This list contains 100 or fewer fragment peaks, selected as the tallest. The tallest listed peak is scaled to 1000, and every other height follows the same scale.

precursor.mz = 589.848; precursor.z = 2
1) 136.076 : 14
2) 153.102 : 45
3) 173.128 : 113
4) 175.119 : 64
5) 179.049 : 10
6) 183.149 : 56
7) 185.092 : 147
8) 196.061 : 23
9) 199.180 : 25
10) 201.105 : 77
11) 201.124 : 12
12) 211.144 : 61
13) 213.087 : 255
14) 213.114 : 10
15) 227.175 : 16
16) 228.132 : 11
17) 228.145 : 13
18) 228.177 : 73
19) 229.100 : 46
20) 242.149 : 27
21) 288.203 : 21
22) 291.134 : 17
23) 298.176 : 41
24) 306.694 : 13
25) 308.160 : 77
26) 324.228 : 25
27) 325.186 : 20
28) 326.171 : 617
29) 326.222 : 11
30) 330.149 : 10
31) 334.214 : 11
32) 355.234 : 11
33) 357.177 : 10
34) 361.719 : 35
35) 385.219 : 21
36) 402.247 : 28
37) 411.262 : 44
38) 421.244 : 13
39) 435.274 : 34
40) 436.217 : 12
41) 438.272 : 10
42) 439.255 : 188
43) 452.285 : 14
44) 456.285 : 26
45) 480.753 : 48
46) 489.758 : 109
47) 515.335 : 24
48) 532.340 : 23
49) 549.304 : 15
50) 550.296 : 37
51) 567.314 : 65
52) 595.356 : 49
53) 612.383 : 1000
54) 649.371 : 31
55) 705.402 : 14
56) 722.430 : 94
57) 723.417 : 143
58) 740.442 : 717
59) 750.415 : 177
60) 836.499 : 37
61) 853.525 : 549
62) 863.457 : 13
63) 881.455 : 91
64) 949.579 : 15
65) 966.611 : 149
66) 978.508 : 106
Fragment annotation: {"175.119": "y1 +R", "288.203": "y2 +L", "402.247": "y3 +N", "515.335": "y4 +L", "612.383": "y5 +P", "306.694": "y5^2", "740.442": "y6 +Q", "853.525": "y7 +L", "966.611": "y8 +L", "532.340": "y9^2 +P", "213.087": "b2 +DP", "326.171": "b3 +L", "439.255": "b4 +L", "567.314": "b5 +Q", "385.219": "y3-NH3", "595.356": "y5-NH3", "723.417": "y6-NH3", "836.499": "y7-NH3", "949.579": "y8-NH3", "308.160": "b3-H2O", "421.244": "b4-H2O", "549.304": "b5-H2O", "185.092": "a2", "298.176": "a3", "411.262": "a4", "183.149": "internal-PL-CO", "199.180": "internal-LL-CO", "211.144": "internal-PL", "227.175": "internal-LL", "228.132": "internal-LN", "242.149": "internal-LQ", "324.228": "internal-PLL", "325.186": "internal-PLN", "355.234": "internal-LLQ", "438.272": "internal-PLNL", "452.285": "internal-PLLQ"}
ID: DPLLQPLNLR
Confidence: secure
Bonds covered: 9 of 9
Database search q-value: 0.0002
Measured neutral mass: 1177.681 Da
Probable second peptide in the scan: SIPMTVDFIR (2+, m/z 589.82): b2 201.124, y3 435.274, y4 550.296, y5 649.371, y6 750.415, y7 881.455, y8 978.508

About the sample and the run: Origin (species): Equus caballus. Sample details: material: seminal plasma. Digestion protease: trypsin. Instrument: Q Exactive HF; fragmentation: HCD.